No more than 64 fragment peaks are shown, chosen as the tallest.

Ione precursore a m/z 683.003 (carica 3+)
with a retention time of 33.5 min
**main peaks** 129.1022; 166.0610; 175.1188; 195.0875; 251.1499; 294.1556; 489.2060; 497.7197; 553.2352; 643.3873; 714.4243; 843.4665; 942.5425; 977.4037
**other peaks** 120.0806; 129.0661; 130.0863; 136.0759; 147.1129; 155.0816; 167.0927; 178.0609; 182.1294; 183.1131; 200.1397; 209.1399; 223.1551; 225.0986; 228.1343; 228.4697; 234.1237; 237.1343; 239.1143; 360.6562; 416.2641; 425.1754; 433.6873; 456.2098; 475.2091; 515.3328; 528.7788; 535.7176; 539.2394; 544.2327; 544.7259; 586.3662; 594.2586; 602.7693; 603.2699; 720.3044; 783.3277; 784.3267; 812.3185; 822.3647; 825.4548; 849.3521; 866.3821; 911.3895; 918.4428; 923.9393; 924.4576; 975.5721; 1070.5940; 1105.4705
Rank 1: GHVSSHDEQQVEAGAVQLR (confidence 99%)
Matched intensity: 65% | Bonds covered: 13 of 18
Peak assignments: 175.1188 -> y1; 416.2641 -> y3; 515.3328 -> y4; 586.3662 -> y5; 643.3873 -> y6; 714.4243 -> y7; 843.4665 -> y8; 942.5425 -> y9; 1070.5940 -> y10; 195.0875 -> b2; 294.1556 -> b3; 720.3044 -> b7; 360.6562 -> b7 2+; 849.3521 -> b8; 425.1754 -> b8 2+; 977.4037 -> b9; 489.2060 -> b9 2+; 1105.4705 -> b10; 553.2352 -> b10 2+; 602.7693 -> b11 2+; 825.4548 -> y8-H2O; 918.4428 -> y17-NH3 2+; 544.2327 -> b10-H2O 2+; 544.7259 -> b10-NH3 2+; 594.2586 -> b11-NH3 2+; 167.0927 -> a2; 129.0661 -> AG internal; 200.1397 -> QV-CO internal; 209.1399 -> HV-CO internal; 225.0986 -> SH internal; 228.1343 -> QV internal; 237.1343 -> HV internal; 603.2699 -> b11 2+ isotope

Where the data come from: The sample is from Homo sapiens. Sample details: strain: HEK-293T; material: nuclear extract; extract: mNeonGreen-Trap immunoprecipitation. Digestion: trypsin. Fragmentation by HCD; spectra measured on Orbitrap Exploris 480.